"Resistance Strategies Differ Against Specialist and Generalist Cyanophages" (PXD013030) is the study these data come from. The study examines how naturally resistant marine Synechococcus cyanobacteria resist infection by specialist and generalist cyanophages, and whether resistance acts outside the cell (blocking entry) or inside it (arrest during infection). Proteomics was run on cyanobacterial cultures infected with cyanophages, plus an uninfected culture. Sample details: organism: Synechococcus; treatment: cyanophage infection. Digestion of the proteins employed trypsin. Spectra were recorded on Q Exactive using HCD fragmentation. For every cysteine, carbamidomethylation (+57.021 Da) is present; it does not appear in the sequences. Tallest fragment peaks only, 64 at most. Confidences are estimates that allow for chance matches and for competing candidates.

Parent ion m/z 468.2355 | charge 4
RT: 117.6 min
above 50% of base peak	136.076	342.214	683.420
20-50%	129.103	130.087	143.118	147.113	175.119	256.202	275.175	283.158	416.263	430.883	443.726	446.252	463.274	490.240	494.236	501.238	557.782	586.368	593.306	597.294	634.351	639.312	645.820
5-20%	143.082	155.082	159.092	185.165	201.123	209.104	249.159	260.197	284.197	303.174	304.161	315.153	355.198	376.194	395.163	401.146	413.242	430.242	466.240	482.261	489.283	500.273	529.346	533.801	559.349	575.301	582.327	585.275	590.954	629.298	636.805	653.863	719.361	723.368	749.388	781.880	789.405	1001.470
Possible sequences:
1) VAHGEVYLDHCESLLK - 99%
Formula: C82H128N22O26S | Mass error: +2.0 ppm | Explained intensity: 36% | Cleavages seen: 10 of 15 | Neutral mass: 1868.913 Da | Order not shown by the fragments: A2-H3, G4-E5, C11-L14
Assigned peaks: {"y1 +K": 147.113, "y2 +L": 260.197, "y6": 749.388, "y7^2+ +H": 443.726, "y8 +D": 1001.470, "y8^2+": 501.238, "y9^2+ +L": 557.782, "y10^2+ +Y": 639.312, "y13^2+ +GEV": 781.880, "y15^3+ +AH": 590.954, "b5": 494.236, "b6 +V": 593.306, "y1-18": 129.103, "y1-17": 130.087, "a2": 143.118, "a5": 466.240, "imm(Y)": 136.076}